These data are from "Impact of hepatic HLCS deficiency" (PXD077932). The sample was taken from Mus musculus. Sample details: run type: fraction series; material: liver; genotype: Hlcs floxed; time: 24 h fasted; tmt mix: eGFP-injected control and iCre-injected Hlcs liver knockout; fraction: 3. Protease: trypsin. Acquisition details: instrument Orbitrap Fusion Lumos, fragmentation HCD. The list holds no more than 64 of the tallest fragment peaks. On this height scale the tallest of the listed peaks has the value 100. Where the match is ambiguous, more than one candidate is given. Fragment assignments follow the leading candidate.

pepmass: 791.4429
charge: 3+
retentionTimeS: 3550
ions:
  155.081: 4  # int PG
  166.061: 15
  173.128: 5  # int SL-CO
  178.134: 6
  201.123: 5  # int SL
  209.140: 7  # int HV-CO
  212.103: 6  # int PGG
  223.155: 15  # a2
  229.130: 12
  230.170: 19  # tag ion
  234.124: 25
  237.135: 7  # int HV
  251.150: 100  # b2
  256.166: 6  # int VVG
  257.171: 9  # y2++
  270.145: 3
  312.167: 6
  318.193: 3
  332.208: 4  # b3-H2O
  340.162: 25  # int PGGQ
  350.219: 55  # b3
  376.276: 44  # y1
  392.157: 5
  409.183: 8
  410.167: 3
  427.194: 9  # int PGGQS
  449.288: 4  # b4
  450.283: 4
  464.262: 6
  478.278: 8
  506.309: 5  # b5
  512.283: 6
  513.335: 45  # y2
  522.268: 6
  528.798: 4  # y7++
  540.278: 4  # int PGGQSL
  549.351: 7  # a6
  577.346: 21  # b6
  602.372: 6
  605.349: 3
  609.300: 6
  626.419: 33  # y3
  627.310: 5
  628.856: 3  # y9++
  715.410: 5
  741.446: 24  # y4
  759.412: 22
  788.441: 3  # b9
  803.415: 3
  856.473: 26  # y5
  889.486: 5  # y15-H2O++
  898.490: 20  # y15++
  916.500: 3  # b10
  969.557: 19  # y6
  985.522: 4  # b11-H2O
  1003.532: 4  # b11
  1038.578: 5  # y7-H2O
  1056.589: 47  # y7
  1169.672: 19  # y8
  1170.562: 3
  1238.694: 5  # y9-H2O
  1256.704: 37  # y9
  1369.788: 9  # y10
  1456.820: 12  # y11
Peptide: LHVVGAPGGQSLSLSLDDLHK[TMT6plex] [secure, 99%]
Modifications: a TMT 6/10/11-plex tag on K21
Error: +0.3 ppm
Backbone bonds with an ion: 17 of 20
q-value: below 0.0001
Protein match: Sulfite oxidase, mitochondrial (Suox, Q8R086)
Protein's organism: Mus musculus
Measured neutral mass: 2371.307 Da
Order taken from the database: L1-H2, P7-G9